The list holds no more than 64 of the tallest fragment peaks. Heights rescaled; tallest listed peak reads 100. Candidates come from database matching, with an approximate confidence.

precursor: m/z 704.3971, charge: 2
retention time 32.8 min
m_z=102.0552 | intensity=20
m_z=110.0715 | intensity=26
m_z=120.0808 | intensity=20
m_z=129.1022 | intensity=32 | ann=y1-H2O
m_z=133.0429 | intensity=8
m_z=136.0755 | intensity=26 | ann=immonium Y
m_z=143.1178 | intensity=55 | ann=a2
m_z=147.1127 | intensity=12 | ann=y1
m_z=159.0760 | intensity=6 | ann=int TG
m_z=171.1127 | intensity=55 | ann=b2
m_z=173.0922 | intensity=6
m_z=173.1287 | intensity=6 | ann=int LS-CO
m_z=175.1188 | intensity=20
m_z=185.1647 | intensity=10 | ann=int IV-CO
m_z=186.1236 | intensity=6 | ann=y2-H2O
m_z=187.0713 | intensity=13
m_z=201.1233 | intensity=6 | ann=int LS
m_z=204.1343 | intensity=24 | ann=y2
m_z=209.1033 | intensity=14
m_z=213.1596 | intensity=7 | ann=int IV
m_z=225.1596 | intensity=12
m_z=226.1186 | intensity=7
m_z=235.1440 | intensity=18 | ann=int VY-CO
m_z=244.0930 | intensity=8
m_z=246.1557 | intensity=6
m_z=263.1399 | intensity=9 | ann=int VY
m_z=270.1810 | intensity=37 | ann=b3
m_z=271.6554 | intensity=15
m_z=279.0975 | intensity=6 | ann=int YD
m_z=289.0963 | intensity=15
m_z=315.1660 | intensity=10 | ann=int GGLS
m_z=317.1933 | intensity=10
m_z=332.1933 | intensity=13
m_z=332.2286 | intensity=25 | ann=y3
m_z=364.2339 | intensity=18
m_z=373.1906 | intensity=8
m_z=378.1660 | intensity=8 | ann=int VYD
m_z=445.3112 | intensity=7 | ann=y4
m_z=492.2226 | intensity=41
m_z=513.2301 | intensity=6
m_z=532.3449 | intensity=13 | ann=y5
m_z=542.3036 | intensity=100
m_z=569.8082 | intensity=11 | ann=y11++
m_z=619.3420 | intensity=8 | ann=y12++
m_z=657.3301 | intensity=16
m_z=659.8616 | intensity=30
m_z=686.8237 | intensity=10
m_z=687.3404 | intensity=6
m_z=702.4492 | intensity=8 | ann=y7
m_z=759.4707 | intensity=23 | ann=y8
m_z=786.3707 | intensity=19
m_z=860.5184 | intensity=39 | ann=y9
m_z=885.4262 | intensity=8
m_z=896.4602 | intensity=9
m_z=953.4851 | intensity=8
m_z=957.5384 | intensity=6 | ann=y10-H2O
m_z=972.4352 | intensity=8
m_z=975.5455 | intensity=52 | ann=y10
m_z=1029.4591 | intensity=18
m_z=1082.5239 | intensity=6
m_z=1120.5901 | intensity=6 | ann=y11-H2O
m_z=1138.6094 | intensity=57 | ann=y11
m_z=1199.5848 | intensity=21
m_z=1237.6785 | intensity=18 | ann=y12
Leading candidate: GIVYDTGGLSIKGK
Probability correct: 0.99
PTMs: none
Elemental formula: C63H106N16O20
Calculated monoisotopic mass: 1406.7769 Da
Precursor error: +1.9 ppm
Matched intensity: 53%
Backbone bonds with an ion: 11 of 13
Species: Homo sapiens
Measured neutral mass: 1406.780 Da

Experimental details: This sample is of Homo sapiens origin. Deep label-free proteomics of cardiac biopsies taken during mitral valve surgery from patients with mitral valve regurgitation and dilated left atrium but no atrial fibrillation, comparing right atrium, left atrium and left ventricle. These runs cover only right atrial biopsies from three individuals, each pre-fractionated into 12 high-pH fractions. enzyme=trypsin. Fragmentation by HCD; spectra measured on Q Exactive.